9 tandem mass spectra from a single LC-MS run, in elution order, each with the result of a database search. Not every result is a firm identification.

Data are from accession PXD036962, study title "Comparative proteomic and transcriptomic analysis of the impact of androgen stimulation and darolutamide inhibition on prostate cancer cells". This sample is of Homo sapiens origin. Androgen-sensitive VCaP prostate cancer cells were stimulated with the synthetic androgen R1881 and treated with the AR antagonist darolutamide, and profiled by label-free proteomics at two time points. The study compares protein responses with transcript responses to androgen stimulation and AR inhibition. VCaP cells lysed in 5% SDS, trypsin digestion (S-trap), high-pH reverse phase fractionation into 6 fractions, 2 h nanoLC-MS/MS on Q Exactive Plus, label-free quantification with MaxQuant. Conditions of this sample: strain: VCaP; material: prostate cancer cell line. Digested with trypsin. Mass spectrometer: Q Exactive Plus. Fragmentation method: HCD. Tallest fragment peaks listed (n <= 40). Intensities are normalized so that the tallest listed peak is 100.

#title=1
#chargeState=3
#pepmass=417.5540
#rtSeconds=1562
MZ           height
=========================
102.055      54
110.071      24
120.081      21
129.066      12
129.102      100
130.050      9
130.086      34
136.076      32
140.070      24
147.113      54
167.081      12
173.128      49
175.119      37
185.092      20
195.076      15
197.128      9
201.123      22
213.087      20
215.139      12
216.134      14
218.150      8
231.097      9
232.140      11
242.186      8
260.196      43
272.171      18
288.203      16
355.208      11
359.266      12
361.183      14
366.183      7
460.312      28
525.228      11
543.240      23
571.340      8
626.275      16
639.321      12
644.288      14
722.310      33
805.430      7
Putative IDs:
#1 ETSKDTETVLK (99%)
Calculated monoisotopic mass: 1249.6402 Da; Explained intensity: 47%
Peak annotations: 102.055 a1; 129.102 y1-H2O; 130.086 y1-NH3; 147.113 y1; 213.087 b2-H2O; 231.097 b2; 242.186 y2-H2O; 260.196 y2; 359.266 y3; 460.312 y4; 543.240 b5-H2O; 571.340 y5-H2O; 644.288 b6-H2O; 805.430 y7

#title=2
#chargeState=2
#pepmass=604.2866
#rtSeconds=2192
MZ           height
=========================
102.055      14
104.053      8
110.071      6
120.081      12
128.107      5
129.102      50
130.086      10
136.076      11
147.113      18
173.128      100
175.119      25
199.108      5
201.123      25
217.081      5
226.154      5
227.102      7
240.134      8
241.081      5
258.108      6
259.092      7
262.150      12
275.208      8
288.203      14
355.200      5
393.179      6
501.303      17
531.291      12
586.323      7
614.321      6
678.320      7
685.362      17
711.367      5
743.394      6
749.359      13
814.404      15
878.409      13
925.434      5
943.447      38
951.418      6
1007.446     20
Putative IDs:
#1 SIEEAM[+15.9949]NEIR (99%)
Calculated monoisotopic mass: 1206.5551 Da; Explained intensity: 60%
Peak annotations: 102.055 imm. E; 104.053 imm. M; 173.128 a2; 175.119 y1; 201.123 b2; 241.081 int EE-H2O; 259.092 int EE; 288.203 y2; 531.291 y4; 614.321 y5-CH4SO; 678.320 y5; 685.362 y6-CH4SO; 749.359 y6; 814.404 y7-CH4SO; 878.409 y7; 943.447 y8-CH4SO; 1007.446 y8

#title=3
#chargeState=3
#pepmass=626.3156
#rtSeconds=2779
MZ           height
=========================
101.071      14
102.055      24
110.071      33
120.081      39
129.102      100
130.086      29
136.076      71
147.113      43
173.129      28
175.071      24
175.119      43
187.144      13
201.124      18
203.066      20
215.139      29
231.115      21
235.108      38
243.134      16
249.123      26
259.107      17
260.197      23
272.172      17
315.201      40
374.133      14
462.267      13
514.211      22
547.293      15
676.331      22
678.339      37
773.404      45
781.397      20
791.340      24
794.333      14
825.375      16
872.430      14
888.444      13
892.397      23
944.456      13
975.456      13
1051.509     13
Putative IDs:
#1 DSLGLKEELTDEDREK (90%)
Calculated monoisotopic mass: 1875.9062 Da; Explained intensity: 34%
Peak annotations: 102.055 imm. E; 129.102 y1-H2O; 130.086 y1-NH3; 147.113 y1; 175.071 a2; 203.066 b2; 547.293 y4; 676.331 y5; 781.397 y13++; 791.340 y6; 872.430 b8; 892.397 y7

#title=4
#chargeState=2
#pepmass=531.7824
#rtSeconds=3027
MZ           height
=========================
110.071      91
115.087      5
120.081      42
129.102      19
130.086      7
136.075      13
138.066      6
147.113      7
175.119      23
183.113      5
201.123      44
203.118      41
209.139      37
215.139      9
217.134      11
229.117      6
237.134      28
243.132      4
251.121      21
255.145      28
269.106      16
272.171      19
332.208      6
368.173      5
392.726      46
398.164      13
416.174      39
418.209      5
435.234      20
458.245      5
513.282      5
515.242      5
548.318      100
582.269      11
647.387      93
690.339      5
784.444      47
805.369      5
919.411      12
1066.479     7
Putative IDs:
#1 FMHVLYPR (99%)
Calculated monoisotopic mass: 1061.5481 Da; Explained intensity: 77%
Peak annotations: 110.071 imm. H; 120.081 imm. F; 136.075 imm. Y; 175.119 y1; 209.139 int HV-CO; 237.134 int HV; 251.121 a2; 255.145 y2-NH3; 269.106 int MH; 272.171 y2; 368.173 int MHV; 392.726 y6++; 398.164 b3-H2O; 416.174 b3; 418.209 y3-NH3; 435.234 y3; 458.245 y7++; 513.282 int HVLY; 515.242 b4; 548.318 y4; 647.387 y5; 784.444 y6

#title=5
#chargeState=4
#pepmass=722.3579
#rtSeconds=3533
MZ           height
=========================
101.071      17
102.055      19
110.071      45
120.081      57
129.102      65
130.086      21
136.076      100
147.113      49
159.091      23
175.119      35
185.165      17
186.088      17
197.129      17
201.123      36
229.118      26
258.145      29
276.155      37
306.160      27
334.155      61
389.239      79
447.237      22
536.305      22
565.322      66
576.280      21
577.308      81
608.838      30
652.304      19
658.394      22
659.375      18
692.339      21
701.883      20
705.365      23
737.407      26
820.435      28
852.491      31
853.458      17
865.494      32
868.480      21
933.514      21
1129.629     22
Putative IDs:
#1 LATM[+15.9949]M[+15.9949]VQGQEYEAGGSVIHPLNLHMK (60%)
Peak annotations: 101.071 imm. Q; 102.055 imm. E; 110.071 imm. H; 129.102 y1-H2O; 130.086 y1-NH3; 136.076 imm. Y; 147.113 y1; 186.088 int AGG; 701.883 y13++; 737.407 y14++; 852.491 y7

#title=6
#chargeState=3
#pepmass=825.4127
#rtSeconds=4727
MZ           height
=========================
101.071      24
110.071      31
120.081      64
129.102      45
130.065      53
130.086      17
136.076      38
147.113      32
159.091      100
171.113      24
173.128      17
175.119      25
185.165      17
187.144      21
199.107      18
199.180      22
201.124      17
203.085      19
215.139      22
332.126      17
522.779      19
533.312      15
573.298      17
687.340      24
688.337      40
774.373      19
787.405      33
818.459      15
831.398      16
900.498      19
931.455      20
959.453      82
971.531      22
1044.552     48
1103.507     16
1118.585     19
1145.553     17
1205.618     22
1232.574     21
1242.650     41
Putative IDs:
#1 RPSTSSASGQWSPTPEWVLSWK (99%)
Calculated monoisotopic mass: 2473.2026 Da; Explained intensity: 56%
Peak annotations: 101.071 imm. Q; 129.102 y1-H2O; 130.086 y1-NH3; 147.113 y1; 159.091 imm. W; 171.113 int PT-CO; 173.128 int LS-CO; 199.107 int PT; 201.124 int LS; 522.779 y8++; 533.312 y4; 573.298 y9++; 687.340 b7; 774.373 b8; 818.459 y6; 831.398 b9; 931.455 a10; 959.453 b10; 1044.552 y8; 1145.553 b11; 1232.574 b12; 1242.650 y10

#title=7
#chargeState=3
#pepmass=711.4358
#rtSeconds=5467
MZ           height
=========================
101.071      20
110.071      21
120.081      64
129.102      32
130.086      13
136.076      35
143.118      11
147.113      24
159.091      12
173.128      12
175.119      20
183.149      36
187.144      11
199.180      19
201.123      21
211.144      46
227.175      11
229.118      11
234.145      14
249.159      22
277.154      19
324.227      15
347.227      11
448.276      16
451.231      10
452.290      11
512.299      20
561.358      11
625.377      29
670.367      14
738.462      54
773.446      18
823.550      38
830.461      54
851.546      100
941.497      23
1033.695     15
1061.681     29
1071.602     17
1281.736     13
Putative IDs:
#1 RLNQLLLPLLQGPDITLSK (99%)
Calculated monoisotopic mass: 2131.2729 Da; Explained intensity: 73%
Peak annotations: 101.071 imm. Q; 129.102 y1-H2O; 130.086 y1-NH3; 147.113 y1; 173.128 int LS-CO; 183.149 int LP-CO; 199.180 int LL-CO; 201.123 int LS; 211.144 int LP; 227.175 int LL; 229.118 int DI; 234.145 y2; 324.227 int LLP; 347.227 y3; 448.276 y4; 512.299 b4; 561.358 y5; 625.377 b5; 738.462 b6; 773.446 y7; 823.550 a7; 830.461 y8; 851.546 b7; 941.497 y9-NH3; 1061.681 b9; 1071.602 y10; 1281.736 y12

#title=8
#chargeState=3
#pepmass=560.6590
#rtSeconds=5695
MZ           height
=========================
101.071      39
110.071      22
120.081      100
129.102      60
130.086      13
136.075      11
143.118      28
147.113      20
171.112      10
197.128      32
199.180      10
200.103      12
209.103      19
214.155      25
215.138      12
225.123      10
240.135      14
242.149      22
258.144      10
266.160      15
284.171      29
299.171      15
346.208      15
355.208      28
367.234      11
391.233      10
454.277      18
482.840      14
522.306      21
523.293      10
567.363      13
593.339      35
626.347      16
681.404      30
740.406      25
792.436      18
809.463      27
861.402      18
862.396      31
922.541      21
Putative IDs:
#1 QLGLQAFLQNLVAHK (99%)
Calculated monoisotopic mass: 1678.9519 Da; Explained intensity: 78%
Peak annotations: 101.071 a1; 110.071 imm. H; 120.081 imm. F; 129.102 y1-H2O; 130.086 y1-NH3; 143.118 int LG-CO; 147.113 y1; 171.112 int LG; 200.103 int QA; 209.103 int AH; 214.155 a2; 225.123 b2-NH3; 242.149 b2; 266.160 y2-H2O; 284.171 y2; 299.171 b3; 355.208 y3; 454.277 y4; 522.306 b5-H2O; 567.363 y5; 593.339 b6-H2O; 626.347 y11-NH3++; 681.404 y6; 740.406 b7-H2O; 792.436 y7-NH3; 809.463 y7; 922.541 y8

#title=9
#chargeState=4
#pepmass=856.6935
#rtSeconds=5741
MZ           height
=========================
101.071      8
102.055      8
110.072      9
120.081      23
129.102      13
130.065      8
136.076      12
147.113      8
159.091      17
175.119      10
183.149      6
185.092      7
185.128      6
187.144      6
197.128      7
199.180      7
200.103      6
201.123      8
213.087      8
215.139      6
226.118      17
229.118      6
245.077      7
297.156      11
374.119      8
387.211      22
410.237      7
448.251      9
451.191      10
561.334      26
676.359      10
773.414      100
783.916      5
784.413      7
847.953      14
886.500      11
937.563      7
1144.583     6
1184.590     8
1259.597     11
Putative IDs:
#1 GNPQAITPEPFHHVVLQWLDEELPDLSVSR (90%)
Calculated monoisotopic mass: 3422.7259 Da; Explained intensity: 78%
Peak annotations: 101.071 imm. Q; 102.055 imm. E; 110.072 imm. H; 120.081 imm. F; 159.091 imm. W; 175.119 y1; 185.092 int PD-CO; 185.128 int AI; 187.144 int IT-CO; 197.128 int IT-H2O; 200.103 int QA; 201.123 int LS; 213.087 int PD; 215.139 int IT; 226.118 int PQ; 229.118 int LD; 245.077 int DE; 297.156 int PQA; 374.119 int DEE; 387.211 y7++; 410.237 int PQAI; 448.251 y4; 451.191 b5-NH3; 561.334 y5; 676.359 y6; 773.414 y7; 886.500 y8; 1144.583 y10